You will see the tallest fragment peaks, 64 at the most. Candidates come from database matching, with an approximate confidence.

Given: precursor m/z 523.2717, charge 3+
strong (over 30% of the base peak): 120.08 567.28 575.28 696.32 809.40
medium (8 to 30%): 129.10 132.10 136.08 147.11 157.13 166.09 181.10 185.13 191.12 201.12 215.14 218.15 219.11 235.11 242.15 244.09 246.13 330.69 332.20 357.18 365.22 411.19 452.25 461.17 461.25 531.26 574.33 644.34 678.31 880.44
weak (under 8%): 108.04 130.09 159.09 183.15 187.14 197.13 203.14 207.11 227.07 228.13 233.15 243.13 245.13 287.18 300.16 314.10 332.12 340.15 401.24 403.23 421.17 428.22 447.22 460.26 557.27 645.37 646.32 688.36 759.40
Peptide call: FAIQDIAIEDSFAK 99%
Formula: C72H110N16O23 | Calculated mass: 1566.7930 Da | Mass error: +0.2 ppm | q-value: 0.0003 | Protein match: Alpha actinin (NEMVEDRAFT_v1g206855, A7S4X0) | Protein's organism: Nematostella vectensis | Order not shown by the fragments: F1-A2
Ions assigned: 120.08 immonium F; 696.32 y(6); 809.40 y(7); 575.28 b(5); 567.28 y(5); 880.44 y(8); 357.18 internal-IQD; 452.25 y(4); 219.11 b(2); 218.15 y(2); 157.13 internal-AI-CO; 129.10 y(1)-H2O; 147.11 y(1); 215.14 internal-IE-CO; 185.13 internal-AI; 678.31 y(6)-H2O; 244.09 internal-QD; 191.12 a(2); 242.15 internal-IQ; 332.20 b(3); 201.12 y(2)-NH3; 365.22 y(3); 235.11 internal-SF; 428.22 internal-AIQD; 759.40 b(7); 207.11 internal-SF-CO; 460.26 b(4); 130.09 y(1)-NH3; 421.17 internal-DSFA; 243.13 internal-IE; 557.27 b(5)-H2O; 300.16 internal-DIA; 688.36 b(6); 340.15 y(6)-NH3^2

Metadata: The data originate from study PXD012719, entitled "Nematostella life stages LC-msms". The sample material stems from Nematostella vectensis. Digestion enzyme: trypsin. Run on Q Exactive. The peak lists were processed by MaxQuant, which moves fragments of known charge to their 1+ m/z.